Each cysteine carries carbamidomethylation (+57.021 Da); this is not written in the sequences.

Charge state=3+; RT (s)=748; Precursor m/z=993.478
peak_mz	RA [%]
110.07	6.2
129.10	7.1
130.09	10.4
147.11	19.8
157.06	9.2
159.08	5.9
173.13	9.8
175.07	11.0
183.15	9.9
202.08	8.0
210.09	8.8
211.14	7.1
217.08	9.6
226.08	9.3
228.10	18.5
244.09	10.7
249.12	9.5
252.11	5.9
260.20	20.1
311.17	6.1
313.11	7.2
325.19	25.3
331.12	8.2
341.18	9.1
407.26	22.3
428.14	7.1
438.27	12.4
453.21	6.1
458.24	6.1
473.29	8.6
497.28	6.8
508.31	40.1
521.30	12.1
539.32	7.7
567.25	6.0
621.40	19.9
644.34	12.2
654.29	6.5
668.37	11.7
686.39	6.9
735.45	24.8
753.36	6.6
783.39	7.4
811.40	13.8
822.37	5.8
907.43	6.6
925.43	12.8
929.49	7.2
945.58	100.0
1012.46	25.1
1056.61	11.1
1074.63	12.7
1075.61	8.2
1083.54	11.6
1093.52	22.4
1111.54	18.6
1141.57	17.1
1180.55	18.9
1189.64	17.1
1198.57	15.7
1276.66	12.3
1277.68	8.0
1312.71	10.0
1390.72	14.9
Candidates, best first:
1) ASSISLDHNSVSSSSENSDEPLNLTFIK (0.99)
Formula: C125H200N34O50; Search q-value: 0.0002
Peak assignments: 147.11: y1; 260.20: y2; 407.26: y3; 508.31: y4; 621.40: y5; 735.45: y6; 945.58: y8; 473.29: y8 2+; 1074.63: y9; 1189.64: y10; 1276.66: y11; 1390.72: y12; 159.08: b2; 811.40: b8; 925.43: b9; 1012.46: b10; 1111.54: b11; 1198.57: b12; 129.10: y1-H2O; 130.09: y1-NH3; 1056.61: y9-H2O; 228.10: b3-H2O; 341.18: b4-H2O; 907.43: b9-H2O; 1093.52: b11-H2O; 1180.55: b12-H2O; 1083.54: a11; 157.06: int(SS-H2O); 175.07: int(SS); 183.15: int(PL-CO); 202.08: int(NS); 211.14: int(PL); 217.08: int(SE); 226.08: int(EN-H2O); 244.09: int(EN); 249.12: int(TF); 252.11: int(HN); 313.11: int(SEN-H2O); 325.19: int(PLN); 331.12: int(SEN); 438.27: int(PLNL); 453.21: int(SLDH); 539.32: int(PLNLT); 686.39: int(PLNLTF); 110.07: imm(H)

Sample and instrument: Digested with trypsin. Data acquired on Orbitrap Fusion Lumos.